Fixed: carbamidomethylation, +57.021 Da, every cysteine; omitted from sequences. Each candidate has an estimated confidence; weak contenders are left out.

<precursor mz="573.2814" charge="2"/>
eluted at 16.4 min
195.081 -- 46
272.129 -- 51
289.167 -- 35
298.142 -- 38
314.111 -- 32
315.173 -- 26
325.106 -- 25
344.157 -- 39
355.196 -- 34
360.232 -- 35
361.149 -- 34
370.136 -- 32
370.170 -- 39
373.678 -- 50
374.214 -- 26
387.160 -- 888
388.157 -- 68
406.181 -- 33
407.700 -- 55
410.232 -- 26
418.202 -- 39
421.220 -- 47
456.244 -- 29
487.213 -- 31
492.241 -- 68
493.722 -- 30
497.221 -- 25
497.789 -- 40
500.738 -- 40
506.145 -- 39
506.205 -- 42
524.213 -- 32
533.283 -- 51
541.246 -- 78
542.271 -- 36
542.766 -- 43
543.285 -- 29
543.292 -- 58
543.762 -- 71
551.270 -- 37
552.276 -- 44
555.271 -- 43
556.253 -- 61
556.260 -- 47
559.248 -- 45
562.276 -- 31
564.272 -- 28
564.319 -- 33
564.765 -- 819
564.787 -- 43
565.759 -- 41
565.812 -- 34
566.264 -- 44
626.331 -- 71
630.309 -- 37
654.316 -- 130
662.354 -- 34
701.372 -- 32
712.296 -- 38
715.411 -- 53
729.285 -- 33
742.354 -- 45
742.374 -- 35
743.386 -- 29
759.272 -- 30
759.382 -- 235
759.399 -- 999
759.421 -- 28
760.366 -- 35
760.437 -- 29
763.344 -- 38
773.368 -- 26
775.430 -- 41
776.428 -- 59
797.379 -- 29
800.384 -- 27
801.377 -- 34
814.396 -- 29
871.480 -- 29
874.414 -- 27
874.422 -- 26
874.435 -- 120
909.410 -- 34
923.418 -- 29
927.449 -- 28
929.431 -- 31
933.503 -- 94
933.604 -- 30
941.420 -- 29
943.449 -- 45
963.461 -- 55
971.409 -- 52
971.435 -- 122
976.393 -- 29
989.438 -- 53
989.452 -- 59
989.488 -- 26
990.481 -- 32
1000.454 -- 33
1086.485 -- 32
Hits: {"RDDPGLSTER": 0.99}
PTMs: none
Formula: C45H76N16O19
Calculated monoisotopic mass: 1144.5473 Da
Error: +0.9 ppm
Share of listed intensity explained: 50%
Bonds covered: 7 of 9
Protein's organism: Candidatus Lokiarchaeum
Measured neutral mass: 1144.548 Da
Stretches of unproven order: S7-E9
Matched peaks: {"492.241": "y4", "662.354": "y6", "759.399": "y7", "874.422": "y8", "989.452": "y9", "387.160": "b3", "541.246": "b5", "654.316": "b6", "971.435": "b9", "742.374": "y7-17", "370.136": "b3-17", "524.213": "b5-17", "943.449": "a9", "564.272": "p-18(2+)", "564.765": "p-17(2+)", "355.196": "int PGLS", "456.244": "int PGLST"}

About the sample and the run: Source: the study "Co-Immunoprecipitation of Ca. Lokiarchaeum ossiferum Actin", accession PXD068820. The sample analysed here came from Candidatus Lokiarchaeum ossiferum. Recorded for this sample: material: formaldehyde-crosslinked cell lysate; treatment: IgG beads (control); extract: immunoprecipitation, on-bead digest. Proteins were proteolysed with trypsin. Data acquired on timsTOF HT.